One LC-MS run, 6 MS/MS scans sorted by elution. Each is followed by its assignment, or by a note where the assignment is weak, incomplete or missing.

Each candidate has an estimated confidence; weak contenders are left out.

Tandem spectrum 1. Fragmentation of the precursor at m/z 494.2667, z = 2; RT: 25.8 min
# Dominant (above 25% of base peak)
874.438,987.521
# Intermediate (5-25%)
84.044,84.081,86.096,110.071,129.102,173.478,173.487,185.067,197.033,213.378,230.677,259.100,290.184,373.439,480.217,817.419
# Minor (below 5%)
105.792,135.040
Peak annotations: -
Ranked matches: no confident match

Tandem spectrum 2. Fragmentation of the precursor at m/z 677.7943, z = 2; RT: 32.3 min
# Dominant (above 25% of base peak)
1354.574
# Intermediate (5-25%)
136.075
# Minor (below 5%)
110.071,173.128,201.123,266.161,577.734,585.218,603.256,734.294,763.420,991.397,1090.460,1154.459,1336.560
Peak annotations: y5 603.256, y6 +M 734.294, y8 +EQ 991.397, y9 +Y 1154.459, y9^2 577.734, b2 +SL 201.123, y9-CH4SO 1090.460, a2 173.128, precursor 1354.574, imm. H 110.071, imm. Y 136.075
Ranked matches: {"SLYEQMGDHKM(ox)": 0.75, "SLYEQM(ox)GDHKM": 0.15}
The doubt is over which residue is modified.

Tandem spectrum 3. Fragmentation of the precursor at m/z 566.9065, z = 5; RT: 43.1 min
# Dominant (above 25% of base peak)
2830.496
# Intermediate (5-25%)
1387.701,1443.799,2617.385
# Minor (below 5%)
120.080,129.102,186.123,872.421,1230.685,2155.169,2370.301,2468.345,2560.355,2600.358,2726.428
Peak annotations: -
Ranked matches: not identified

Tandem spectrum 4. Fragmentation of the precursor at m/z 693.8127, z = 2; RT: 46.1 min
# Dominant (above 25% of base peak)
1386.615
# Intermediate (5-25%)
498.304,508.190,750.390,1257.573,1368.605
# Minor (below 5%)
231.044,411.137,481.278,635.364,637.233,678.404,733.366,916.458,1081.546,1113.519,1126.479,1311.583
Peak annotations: -
Ranked matches: unidentified

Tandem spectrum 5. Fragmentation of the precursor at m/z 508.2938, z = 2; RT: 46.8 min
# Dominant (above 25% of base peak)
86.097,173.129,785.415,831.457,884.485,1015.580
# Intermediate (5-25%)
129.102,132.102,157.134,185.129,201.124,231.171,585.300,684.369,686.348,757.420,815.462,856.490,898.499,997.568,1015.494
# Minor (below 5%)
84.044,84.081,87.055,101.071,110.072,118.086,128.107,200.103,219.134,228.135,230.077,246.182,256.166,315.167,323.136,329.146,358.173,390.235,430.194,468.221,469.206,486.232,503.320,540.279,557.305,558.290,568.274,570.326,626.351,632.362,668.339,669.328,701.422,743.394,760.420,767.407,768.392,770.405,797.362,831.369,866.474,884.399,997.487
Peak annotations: y1 +V 118.086, y2 +K 246.182, y4 +GS 390.235, y5 +L 503.320, y6 +E 632.362, y7 +Q 760.420, y8 +A 831.457, b2 +AI 185.129, b3 +A 256.166, b6 +QEL 626.351, b8 +GS 770.405, b9 +K 898.499, y7-NH3 743.394, a2 157.134, precursor 1015.580, imm. E-H2O 84.044, imm. K-NH3 84.081, imm. L/I 86.097, imm. Q 101.071
Ranked matches: {"AIAQELGSKV": 0.99}
Further peaks fit a co-eluting peptide: SINDKQVVL, 2+, precursor 508.29. Ions: y1 132.102, b2 201.124, y2 231.171, b3 315.167, b4 430.194, b5 558.290, b6 686.348, y6 701.422, b7 785.415, y7 815.462, b8 884.485

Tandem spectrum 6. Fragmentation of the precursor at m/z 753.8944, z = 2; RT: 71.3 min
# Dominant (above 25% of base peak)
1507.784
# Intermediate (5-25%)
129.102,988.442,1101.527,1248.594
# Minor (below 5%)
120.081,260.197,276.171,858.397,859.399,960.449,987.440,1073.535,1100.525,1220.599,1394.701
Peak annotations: y2 +KL 260.197, b7 858.397, b8 +E 987.440, b9 +I 1100.525, imm. F 120.081
Ranked matches: {"TLRDQEDEIFKL": 0.90}

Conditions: organism=Homo sapiens. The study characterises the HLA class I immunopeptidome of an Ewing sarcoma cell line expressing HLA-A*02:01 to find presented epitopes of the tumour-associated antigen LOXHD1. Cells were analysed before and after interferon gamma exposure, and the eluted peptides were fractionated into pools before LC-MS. These are peptides measured without any protease digest. The data come from Orbitrap Fusion.